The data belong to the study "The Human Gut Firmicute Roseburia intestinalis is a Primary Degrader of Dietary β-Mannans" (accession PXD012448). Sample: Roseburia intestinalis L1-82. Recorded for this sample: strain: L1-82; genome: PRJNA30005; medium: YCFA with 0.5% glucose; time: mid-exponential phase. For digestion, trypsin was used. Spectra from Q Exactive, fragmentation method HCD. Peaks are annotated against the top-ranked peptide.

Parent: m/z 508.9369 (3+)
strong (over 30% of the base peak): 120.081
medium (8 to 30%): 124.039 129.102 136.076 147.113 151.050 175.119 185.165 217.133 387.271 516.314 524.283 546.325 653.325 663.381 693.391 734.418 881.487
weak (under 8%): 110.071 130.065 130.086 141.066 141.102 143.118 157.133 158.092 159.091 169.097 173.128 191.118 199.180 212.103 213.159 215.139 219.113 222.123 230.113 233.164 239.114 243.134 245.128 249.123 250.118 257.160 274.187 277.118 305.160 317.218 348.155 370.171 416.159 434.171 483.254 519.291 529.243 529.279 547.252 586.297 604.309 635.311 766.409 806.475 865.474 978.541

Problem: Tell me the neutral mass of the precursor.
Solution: 1523.789 Da, calculated as (m/z − 1.00728) × 3.

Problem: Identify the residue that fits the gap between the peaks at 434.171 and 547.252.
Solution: The residue mass of leucine or isoleucine (L/I) is 113.084, which matches the gap of 113.081.

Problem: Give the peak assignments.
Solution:
  175.119 y1
  274.187 y2
  387.271 y3
  516.314 y4
  663.381 y5
  734.418 y6
  881.487 y7
  978.541 y8
  434.171 b5
  547.252 b6
  158.092 y1-NH3
  257.160 y2-NH3
  141.066 b2-CH4SO
  370.171 b5-CH4SO
  416.159 b5-H2O
  483.254 b6-CH4SO
  529.243 b6-H2O
  185.165 IV-CO internal
  191.118 FA-CO internal
  212.103 GTA-H2O internal
  213.159 IV internal
  215.139 EI-CO internal
  217.133 PF-CO internal
  219.113 FA internal
  230.113 GTA internal
  243.134 EI internal
  245.128 PF internal
  249.123 FE-CO internal
  277.118 FE internal
  348.155 AFE internal
  120.081 imm(F)

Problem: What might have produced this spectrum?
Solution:
* GM(ox)GTAIPFAFEIVR: 0.99

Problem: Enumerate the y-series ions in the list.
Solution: y1, y2, y3, y4, y5, y6, y7 and y8.

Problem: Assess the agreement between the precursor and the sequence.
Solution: Theory gives m/z 508.9342; the error is then +5.4 ppm.

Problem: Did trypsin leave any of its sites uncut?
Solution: None.